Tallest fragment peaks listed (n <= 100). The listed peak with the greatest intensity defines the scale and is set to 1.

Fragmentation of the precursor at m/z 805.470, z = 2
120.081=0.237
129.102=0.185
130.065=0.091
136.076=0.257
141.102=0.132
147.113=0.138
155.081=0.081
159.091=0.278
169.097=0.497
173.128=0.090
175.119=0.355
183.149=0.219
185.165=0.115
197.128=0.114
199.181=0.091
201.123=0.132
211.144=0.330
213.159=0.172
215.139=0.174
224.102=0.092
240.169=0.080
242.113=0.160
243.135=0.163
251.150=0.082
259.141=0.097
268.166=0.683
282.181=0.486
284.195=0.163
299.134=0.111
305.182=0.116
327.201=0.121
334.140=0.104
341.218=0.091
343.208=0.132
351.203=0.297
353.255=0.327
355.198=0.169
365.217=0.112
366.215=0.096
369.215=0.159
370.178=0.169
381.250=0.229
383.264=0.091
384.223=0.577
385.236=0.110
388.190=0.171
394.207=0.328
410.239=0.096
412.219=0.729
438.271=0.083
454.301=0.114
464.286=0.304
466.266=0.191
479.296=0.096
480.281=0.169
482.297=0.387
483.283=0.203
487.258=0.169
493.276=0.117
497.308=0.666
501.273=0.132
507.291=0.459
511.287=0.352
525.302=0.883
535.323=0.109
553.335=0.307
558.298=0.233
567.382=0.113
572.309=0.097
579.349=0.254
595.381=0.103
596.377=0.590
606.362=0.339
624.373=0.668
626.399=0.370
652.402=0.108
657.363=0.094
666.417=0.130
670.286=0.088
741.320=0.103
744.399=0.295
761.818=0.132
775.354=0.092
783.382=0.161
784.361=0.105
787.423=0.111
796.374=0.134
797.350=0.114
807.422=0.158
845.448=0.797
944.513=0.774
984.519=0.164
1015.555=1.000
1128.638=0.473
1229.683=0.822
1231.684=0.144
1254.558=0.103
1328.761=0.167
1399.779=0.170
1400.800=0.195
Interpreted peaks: 175.119 is y1; 343.208 is y3; 487.258 is y5; 558.298 is y6; 657.363 is y7; 744.399 is y8; 845.448 is y9; 944.513 is y10; 1015.555 is y11; 1128.638 is y12; 1229.683 is y13; 1328.761 is y14; 1399.779 is y15; 211.144 is b2; 282.181 is b3; 381.250 is b4; 482.297 is b5; 595.381 is b6; 666.417 is b7; 464.286 is b5-18; 183.149 is a2; 353.255 is a4; 454.301 is a5; 567.382 is a6; 224.102 is internal GSP-18; 242.113 is internal GSP; 268.166 is internal PAV; 284.195 is internal LAV; 369.215 is internal PAVT; 553.335 is internal PAVTLA
Candidate: IPAVTLAVTSVAGSPAR
Confidence: 99%
Other possibilities: none
Mods: none
Molecular formula: C71H124N20O22
Bond coverage: 13 of 16
Species: Homo sapiens
Neutral mass: 1608.925 Da

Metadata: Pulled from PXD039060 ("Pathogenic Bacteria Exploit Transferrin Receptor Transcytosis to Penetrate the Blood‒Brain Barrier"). The sample comes from Homo sapiens. Recorded for this sample: strain: HBMEC (human brain microvascular endothelial cells). Cleaved with trypsin. Acquisition details: instrument Q Exactive HF, fragmentation HCD.